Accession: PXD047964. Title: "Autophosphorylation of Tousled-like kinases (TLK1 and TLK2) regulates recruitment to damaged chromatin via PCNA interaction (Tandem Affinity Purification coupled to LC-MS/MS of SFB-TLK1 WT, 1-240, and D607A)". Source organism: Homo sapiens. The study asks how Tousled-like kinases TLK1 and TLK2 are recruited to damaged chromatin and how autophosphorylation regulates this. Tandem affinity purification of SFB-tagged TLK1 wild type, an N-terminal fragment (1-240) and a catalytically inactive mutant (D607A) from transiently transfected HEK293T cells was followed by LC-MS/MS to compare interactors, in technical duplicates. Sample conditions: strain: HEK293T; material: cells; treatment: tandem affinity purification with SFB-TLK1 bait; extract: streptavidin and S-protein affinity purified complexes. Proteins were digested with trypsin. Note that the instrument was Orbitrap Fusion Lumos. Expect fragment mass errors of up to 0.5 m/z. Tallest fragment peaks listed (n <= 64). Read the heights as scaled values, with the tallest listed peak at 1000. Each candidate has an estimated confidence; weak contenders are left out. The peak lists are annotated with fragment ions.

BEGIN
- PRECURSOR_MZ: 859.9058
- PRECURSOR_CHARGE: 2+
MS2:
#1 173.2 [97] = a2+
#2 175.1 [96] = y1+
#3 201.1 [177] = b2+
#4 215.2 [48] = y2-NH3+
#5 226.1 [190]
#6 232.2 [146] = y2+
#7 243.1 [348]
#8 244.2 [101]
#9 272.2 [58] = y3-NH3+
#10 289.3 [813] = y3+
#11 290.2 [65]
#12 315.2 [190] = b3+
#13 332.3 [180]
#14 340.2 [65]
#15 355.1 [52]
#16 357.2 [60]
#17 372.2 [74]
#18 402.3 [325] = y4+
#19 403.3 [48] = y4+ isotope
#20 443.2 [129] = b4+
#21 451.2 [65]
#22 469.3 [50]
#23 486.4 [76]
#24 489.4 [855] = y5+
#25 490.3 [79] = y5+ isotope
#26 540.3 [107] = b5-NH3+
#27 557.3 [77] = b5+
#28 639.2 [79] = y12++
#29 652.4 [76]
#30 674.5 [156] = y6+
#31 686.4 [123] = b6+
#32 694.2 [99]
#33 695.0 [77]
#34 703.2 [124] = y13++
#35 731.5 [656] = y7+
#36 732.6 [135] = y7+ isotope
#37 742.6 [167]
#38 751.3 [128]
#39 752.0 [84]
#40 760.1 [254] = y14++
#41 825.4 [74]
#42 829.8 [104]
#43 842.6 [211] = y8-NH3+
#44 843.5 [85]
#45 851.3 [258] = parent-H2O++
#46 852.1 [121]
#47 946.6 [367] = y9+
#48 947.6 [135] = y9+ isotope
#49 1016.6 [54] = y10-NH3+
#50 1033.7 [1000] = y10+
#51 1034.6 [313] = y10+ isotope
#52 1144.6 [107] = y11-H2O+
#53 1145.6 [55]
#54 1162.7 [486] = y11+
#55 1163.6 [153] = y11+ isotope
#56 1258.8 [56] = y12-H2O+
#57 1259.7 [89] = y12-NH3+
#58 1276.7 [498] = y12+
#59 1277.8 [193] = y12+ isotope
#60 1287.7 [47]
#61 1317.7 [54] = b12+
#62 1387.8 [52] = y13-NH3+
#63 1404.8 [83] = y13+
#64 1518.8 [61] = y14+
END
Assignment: AENQNESSQGK(cam)SIGGR 90%
Modifications: carbamidomethylation on K11
Formula: C66H111N25O29
Theoretical neutral mass: 1717.7980 Da
Error: -0.5 ppm
Intensity explained: 79%
Cleavages seen: 13 of 15
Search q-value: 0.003
Source protein: Serine/threonine-protein kinase tousled-like 1 (TLK1, Q9UKI8)
Protein positions: 127-142
Protein's organism: Homo sapiens
Order taken from the database: A1-E2, S8-Q9